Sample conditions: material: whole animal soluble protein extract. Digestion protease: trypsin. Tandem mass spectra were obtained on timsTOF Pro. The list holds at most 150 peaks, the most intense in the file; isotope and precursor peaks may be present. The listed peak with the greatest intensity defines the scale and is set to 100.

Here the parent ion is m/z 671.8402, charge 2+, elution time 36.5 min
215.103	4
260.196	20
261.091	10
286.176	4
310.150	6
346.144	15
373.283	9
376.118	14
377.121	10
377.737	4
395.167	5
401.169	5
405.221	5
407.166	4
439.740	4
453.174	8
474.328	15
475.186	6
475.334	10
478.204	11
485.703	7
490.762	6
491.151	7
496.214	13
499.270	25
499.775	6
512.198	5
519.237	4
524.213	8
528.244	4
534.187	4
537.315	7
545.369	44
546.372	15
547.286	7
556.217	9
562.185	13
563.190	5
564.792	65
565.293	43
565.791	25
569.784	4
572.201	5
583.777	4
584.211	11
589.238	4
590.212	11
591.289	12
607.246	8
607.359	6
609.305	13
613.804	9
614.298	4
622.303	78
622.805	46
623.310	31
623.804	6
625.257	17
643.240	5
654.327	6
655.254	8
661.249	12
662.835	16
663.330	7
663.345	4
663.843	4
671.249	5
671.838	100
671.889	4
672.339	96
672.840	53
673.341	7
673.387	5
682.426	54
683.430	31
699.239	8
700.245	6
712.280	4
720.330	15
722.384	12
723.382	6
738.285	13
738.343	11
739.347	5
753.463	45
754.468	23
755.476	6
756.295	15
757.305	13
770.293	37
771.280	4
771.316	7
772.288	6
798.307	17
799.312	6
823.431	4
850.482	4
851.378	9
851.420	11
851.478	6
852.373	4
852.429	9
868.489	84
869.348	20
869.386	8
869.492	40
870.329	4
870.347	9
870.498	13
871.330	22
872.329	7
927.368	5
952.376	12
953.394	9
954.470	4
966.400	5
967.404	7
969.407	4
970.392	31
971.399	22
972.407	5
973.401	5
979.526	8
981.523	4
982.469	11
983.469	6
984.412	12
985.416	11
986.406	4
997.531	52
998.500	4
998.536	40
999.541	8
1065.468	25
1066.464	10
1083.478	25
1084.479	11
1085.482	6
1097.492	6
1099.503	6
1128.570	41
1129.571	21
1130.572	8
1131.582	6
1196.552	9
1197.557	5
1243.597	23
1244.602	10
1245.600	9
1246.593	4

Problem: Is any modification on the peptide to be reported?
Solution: No.

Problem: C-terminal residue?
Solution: Lysine, K.

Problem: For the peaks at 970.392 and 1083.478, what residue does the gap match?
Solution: Taking the difference yields 113.086, in agreement with leucine or isoleucine (L/I), residue mass 113.084.

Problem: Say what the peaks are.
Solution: 260.20 is y2; 373.28 is y3; 474.33 is y4; 545.37 is y5; 682.43 is y6; 753.46 is y7; 868.49 is y8; 997.53 is y9; 499.27 is y9++; 1128.57 is y10; 564.79 is y10++; 1243.60 is y11; 622.30 is y11++; 215.10 is b2; 346.14 is b3; 475.19 is b4; 590.21 is b5; 661.25 is b6; 798.31 is b7; 869.35 is b8; 970.39 is b9; 485.70 is b9++; 1083.48 is b10; 1196.55 is b11; 850.48 is y8-H2O; 979.53 is y9-H2O; 490.76 is y9-NH3++; 572.20 is b5-H2O; 643.24 is b6-H2O; 952.38 is b9-H2O; 1065.47 is b10-H2O; 662.84 is precursor-H2O++; 671.84 is precursor++; 261.09 is internal-ME; 286.18 is internal-ATI; 310.15 is internal-HAT; 376.12 is internal-DME; 395.17 is internal-DAHA; 453.17 is internal-EDAH; 499.78 is y9++ iso1; 546.37 is y5 iso1; 565.29 is y10++ iso1; 565.79 is y10++ iso2; 622.81 is y11++ iso1; 623.31 is y11++ iso2; 672.34 is precursor++ iso1; 672.84 is precursor++ iso2; 673.34 is precursor++ iso3; 683.43 is y6 iso1; 754.47 is y7 iso1; 755.48 is y7 iso2; 799.31 is b7 iso1; 869.49 is y8 iso1; 870.50 is y8 iso2; 971.40 is b9 iso1; 972.41 is b9 iso2; 998.54 is y9 iso1; 999.54 is y9 iso2; 1066.46 is b10-H2O iso1; 1084.48 is b10 iso1; 1085.48 is b10 iso2; 1129.57 is y10 iso1; 1130.57 is y10 iso2; 1131.58 is y10 iso3; 1197.56 is b11 iso1; 1244.60 is y11 iso1; 1245.60 is y11 iso2; 1246.59 is y11 iso3

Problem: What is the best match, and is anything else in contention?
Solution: VDMEDAHATILK
Estimated probability: 99%
Also possible: none in contention

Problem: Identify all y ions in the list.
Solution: y2, y3, y4, y5, y6, y7, y8, y9, y10 and y11.

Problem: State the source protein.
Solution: protein-serine/threonine phosphatase (QVE165_LOCUS50139, A0A815ZEX0, Adineta steineri), residues 78 to 89 (not unique: other genes encoding it, 3).

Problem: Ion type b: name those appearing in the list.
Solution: b2, b3, b4, b5, b6, b7, b8, b9, b10 and b11.